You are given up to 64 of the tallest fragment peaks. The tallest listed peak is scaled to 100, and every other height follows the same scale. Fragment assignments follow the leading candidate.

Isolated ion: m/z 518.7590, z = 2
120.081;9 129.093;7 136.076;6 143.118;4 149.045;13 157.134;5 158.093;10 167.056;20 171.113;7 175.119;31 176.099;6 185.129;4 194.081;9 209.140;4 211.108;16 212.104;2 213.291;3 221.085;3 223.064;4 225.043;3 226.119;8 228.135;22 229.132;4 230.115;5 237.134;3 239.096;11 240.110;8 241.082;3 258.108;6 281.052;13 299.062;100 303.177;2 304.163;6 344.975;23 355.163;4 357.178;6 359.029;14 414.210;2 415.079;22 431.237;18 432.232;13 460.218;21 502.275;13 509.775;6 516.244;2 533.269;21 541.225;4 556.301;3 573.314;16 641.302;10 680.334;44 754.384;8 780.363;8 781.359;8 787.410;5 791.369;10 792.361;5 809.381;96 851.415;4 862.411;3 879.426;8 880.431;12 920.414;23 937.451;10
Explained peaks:
y1	175.119
y2	304.163
y4	533.269
y5	680.334
y6	809.381
b2	228.135
b3	357.178
y1-NH3	158.093
y3-H2O	414.210
y4-NH3	516.244
y6-H2O	791.369
y6-NH3	792.361
y7-NH3	920.414
y7-H2O++	460.218
b2-NH3	211.108
internal TQ-H2O	212.104
internal TQ	230.115
internal QE	258.108
immonium F	120.081
Call: VQEFTQER (prob. 0.99)
Mods: none
Elemental formula: C44H69N13O16
Calculated mass: 1035.4985 Da
Explained intensity: 42%
Backbone bonds with an ion: 5 of 7
Protein: WD-repeat family protein (BruAb2_0246, Q579K1)
Residues: 117-124
Taxon: Brucella abortus

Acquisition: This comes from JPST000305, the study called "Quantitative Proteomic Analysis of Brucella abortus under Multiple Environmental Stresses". Derived from Brucella abortus. Sample details: strain: 104-M; material: cells. Enzyme: trypsin. Instrument: Q Exactive.